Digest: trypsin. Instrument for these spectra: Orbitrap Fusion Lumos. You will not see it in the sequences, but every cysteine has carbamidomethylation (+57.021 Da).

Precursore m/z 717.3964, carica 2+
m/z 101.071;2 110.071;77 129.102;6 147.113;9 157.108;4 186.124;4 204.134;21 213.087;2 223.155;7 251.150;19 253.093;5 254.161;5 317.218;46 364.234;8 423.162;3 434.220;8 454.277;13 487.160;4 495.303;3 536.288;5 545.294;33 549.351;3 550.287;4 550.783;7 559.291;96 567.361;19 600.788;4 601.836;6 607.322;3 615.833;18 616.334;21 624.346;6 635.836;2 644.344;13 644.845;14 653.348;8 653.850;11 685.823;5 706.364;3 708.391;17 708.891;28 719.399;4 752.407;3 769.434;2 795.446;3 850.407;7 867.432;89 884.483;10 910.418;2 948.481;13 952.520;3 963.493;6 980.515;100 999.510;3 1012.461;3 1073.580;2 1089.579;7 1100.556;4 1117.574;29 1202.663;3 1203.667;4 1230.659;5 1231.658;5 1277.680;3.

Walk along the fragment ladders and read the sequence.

The precursor at m/z 717.3964 with charge 2+ has a neutral mass of 1432.778 Da.

Reading the y ions from the C-terminus, with water plus a proton (19.018) as the start:
y1 147.113: +128.095 = K
y2 204.134: +57.021 = G
y3 317.218: +113.084 = L/I
y4 454.277: +137.059 = H
y5 567.361: +113.084 = L/I
y? 1277.680: +710.319 = a gap, left open
Delta mass, final y ion to intact peptide (MH+): 156.11 = R

The b-ion series, read from the N-terminus, with a start of 1.007 (one proton):
b2 254.161: +253.154 = a gap that may be P + R (this step gives no order)
b4 495.303: +241.142 = a gap that may be L/I + Q (this step gives no order)
b5 624.346: +129.043 = E
b6 752.407: +128.061 = Q
b7 867.432: +115.025 = D
b8 980.515: +113.083 = L/I
b9 1117.574: +137.059 = H
b10 1230.659: +113.085 = L/I
Gap from the last b ion to MH+ - H2O: 185.12 = a gap that may be G + K (this step gives no order)

Across the two ladders, b 254.161 to the complement of y 1277.680: 97.05 = P

So far the sequence reads RP<241.142>EQDLHLGK, with masses in place of the unread parts. L is written for L/I.

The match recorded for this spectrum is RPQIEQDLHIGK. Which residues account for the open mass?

The gap of 241.142 is QI, calculated 241.143.
The whole peptide comes to 1432.779 Da, against 1432.778 measured.

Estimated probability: 0.99
Assignments: {"101.071": "Q immonium", "110.071": "H immonium", "129.102": "y(1)-H2O", "147.113": "y(1)", "186.124": "y(2)-H2O", "204.134": "y(2)", "223.155": "internal LH-CO", "251.150": "internal LH", "254.161": "b(2)", "317.218": "y(3)", "364.234": "internal LHI", "434.220": "b(7)++", "454.277": "y(4)", "495.303": "b(4)", "550.287": "b(9)-H2O++", "550.783": "b(9)-NH3++", "559.291": "b(9)++", "567.361": "y(5)", "607.322": "b(5)-NH3", "615.833": "b(10)++", "616.334": "b(10)++ iso1", "624.346": "b(5)", "635.836": "b(11)-NH3++", "644.344": "b(11)++", "644.845": "b(11)++ iso1", "708.391": "p-H2O++", "708.891": "p-H2O++ iso1", "752.407": "b(6)", "850.407": "b(7)-NH3", "867.432": "b(7)", "952.520": "a(8)", "963.493": "b(8)-NH3", "980.515": "b(8)", "1089.579": "a(9)", "1100.556": "b(9)-NH3", "1117.574": "b(9)", "1202.663": "a(10)", "1203.667": "a(10) iso1", "1230.659": "b(10)", "1231.658": "b(10) iso1", "1277.680": "y(11)"}